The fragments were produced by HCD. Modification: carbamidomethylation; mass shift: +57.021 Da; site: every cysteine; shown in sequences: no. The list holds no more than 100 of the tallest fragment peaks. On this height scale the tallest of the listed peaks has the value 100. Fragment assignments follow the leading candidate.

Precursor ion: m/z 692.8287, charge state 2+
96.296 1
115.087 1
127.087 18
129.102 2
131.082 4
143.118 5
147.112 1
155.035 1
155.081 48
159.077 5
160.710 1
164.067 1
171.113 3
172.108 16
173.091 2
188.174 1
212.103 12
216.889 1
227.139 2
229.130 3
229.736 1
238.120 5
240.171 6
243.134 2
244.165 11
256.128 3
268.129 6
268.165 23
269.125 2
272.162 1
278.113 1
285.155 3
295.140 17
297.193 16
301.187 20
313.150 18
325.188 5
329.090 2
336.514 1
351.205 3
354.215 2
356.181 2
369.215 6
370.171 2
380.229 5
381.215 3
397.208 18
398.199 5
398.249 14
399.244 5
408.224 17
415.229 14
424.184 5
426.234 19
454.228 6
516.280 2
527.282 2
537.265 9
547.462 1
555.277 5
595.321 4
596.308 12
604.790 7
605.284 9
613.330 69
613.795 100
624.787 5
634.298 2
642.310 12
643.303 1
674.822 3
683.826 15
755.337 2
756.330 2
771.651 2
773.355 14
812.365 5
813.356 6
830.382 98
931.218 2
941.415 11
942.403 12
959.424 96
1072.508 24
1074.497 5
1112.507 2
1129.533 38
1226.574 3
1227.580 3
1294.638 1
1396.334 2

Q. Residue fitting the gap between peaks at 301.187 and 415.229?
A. With a residue mass of 114.043, asparagine (N) matches the gap of 114.042.

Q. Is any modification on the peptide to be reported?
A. Negative.

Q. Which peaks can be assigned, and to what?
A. 613.80 is y12++, 830.38 is y8, 959.42 is y9, 613.33 is y6, 155.08 is int. GP, 1129.53 is y11, 1072.51 is y10, 268.17 is int. PGL, 301.19 is y3, 426.23 is b5, 397.21 is int. PGLE, 127.09 is int. GP-CO, 313.15 is b4, 295.14 is b4-H2O, 408.22 is b5-H2O, 683.83 is p-H2O++, 415.23 is y4, 773.36 is y7, 642.31 is y13++, 942.40 is y9-NH3, 212.10 is int. GPG, 596.31 is y6-NH3, 244.17 is y2, 941.42 is y9-H2O, 605.28 is y12-NH3++, 537.27 is b6-H2O, 604.79 is y12-H2O++, 813.36 is y8-NH3, 454.23 is int. PGLEG, 398.20 is y4-NH3, 555.28 is b6, 159.08 is b2, 325.19 is int. GPGL, 238.12 is b3-H2O, 143.12 is int. GL-CO, 812.37 is y8-H2O, 131.08 is a2, 595.32 is y6-H2O, 171.11 is int. GL, 1227.58 is y12 13C, 285.16 is a4, 1226.57 is y12, 256.13 is b3, 227.14 is y2-NH3, 756.33 is y7-NH3, 370.17 is int. PTNG, 243.13 is int. LE, 129.10 is y1-H2O, 527.28 is a6, 516.28 is y5, 269.13 is int. NGP, 1112.51 is y11-NH3, 147.11 is y1

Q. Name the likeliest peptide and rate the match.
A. TGPGLEGCPTNGPK
ID confidence: near certain
Also possible: none